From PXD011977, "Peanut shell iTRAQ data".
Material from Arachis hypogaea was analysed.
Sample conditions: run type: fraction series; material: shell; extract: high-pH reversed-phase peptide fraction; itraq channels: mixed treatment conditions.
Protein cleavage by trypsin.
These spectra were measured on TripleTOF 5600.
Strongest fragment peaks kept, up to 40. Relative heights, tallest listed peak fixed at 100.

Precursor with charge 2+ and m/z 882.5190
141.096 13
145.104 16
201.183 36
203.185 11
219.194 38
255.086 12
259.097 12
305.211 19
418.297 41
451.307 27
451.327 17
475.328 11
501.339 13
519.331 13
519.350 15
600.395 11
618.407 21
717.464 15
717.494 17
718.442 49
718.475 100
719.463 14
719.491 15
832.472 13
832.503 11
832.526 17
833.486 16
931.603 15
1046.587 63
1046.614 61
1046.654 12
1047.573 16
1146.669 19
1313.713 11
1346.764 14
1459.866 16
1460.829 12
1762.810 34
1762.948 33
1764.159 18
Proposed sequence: [iTRAQ8plex]-LTVVDVDPGLK[iTRAQ8plex]
Probability: 99%
Other candidates: none close
Formula: C66[13C]14H138N18[15N]2O23 | Precursor error: -23.8 ppm | Explained intensity: 45% | Bonds covered: 8 of 10 | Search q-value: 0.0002 | Precursor neutral mass: 1763.023 Da
Ions assigned:
intact tag	305.211
b1	418.297
y1	451.327
b2-H2O	501.339
b2	519.350
b3-H2O	600.395
b3	618.407
b4	717.494
y4	718.475
b5	832.503
y5	833.486
b6	931.603
b7	1046.614
y7	1047.573
y8	1146.669
b10	1313.713
y10	1346.764